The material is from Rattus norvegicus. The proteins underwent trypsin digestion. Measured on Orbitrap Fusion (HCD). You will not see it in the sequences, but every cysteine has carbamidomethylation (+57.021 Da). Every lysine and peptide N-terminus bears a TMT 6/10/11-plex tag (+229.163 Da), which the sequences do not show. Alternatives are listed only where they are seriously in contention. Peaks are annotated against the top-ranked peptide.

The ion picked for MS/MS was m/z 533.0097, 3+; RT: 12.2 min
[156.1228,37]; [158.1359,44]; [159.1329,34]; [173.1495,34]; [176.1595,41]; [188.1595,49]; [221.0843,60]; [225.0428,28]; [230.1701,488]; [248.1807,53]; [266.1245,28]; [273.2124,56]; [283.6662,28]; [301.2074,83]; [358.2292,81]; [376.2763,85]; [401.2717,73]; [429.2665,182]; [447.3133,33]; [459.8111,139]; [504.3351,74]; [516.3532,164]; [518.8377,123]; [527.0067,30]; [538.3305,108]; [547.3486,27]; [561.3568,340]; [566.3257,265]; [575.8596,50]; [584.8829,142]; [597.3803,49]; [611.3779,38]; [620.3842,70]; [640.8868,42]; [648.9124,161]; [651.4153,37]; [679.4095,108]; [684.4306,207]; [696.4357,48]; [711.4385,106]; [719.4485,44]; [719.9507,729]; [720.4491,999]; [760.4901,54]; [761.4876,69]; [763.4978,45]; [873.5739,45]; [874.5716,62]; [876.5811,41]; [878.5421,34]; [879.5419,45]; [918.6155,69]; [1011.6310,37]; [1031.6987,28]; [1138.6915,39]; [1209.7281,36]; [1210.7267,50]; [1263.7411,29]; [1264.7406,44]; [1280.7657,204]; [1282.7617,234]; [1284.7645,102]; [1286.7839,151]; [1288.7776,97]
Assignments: 376.2763 = y1, 447.3133 = y2, 504.3351 = y3, 561.3568 = y4, 918.6155 = y5, 459.8111 = y5²⁺, 1031.6987 = y6, 516.3532 = y6²⁺, 584.8829 = y7²⁺, 648.9124 = y9²⁺, 301.2074 = b1, 358.2292 = b2, 429.2665 = b3, 566.3257 = b4, 283.6662 = b4²⁺, 679.4095 = b5, 518.8377 = b6²⁺, 547.3486 = b7²⁺, 575.8596 = b8²⁺, 611.3779 = b9²⁺, 273.2124 = a1, 401.2717 = a3, 538.3305 = a4, 651.4153 = a5, 527.0067 = parent-H2O³⁺, 266.1245 = internal-GAH, 230.1701 = whole tag
Rank 1: AGAHLKGGAK, probability 99%
Modified residues: only the fixed ones
Elemental formula: C63[13C]12H128N17[15N]3O17
Monoisotopic mass: 1596.0080 Da
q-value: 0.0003
Order taken from the database: none